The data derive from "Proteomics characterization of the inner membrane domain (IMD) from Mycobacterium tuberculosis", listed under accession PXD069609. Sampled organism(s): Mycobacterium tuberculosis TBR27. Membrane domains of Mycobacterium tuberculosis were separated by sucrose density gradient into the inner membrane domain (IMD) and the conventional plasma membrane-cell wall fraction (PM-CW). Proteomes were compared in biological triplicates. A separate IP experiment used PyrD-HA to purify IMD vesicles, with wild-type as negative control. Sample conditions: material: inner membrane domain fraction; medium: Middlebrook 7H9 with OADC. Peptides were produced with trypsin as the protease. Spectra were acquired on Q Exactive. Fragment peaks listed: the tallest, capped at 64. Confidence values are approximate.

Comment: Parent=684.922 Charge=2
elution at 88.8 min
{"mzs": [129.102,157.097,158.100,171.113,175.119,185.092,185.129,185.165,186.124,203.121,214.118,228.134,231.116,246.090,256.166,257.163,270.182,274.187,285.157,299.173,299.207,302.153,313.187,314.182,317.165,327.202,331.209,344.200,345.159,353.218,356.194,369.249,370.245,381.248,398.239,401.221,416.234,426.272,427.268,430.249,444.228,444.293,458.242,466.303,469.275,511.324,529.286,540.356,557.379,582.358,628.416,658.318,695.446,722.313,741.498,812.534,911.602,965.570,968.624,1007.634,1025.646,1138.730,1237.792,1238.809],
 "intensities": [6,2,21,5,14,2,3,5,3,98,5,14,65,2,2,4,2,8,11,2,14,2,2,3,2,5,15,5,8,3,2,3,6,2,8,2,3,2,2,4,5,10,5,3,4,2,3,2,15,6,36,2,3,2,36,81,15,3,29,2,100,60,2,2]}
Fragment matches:
mz,ion
175.119,y1
274.187,y2
331.209,y3
444.293,y4
557.379,y5
628.416,y6
741.498,y7
812.534,y8
911.602,y9
968.624,y10
1025.646,y11
1138.730,y12
1237.792,y13
231.116,b2
344.200,b3
401.221,b4
458.242,b5
257.163,y2-NH3
314.182,y3-NH3
427.268,y4-NH3
203.121,a2
430.249,a5
129.102,GV-CO internal
157.097,GV internal
171.113,IG internal
185.129,AL internal
214.118,GGV internal
228.134,IGG internal
256.166,ALA internal
270.182,VIG internal
285.157,GGVA internal
327.202,VIGG internal
369.249,ALAL internal
1238.809,y13 M+1
Potential peptides:
- MVIGGVALALLGVR: 99%
Modifications: none | Formula: C62H113N17O15S | Calculated monoisotopic mass: 1367.8323 Da | Matched intensity: 84% | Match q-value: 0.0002 | Protein: Manganese-exporting P-type ATPase (ctpC, P9WPT5) | Protein positions: 99-112 | Taxon: Mycobacterium tuberculosis | Measured neutral mass: 1367.829 Da | Order taken from the database: none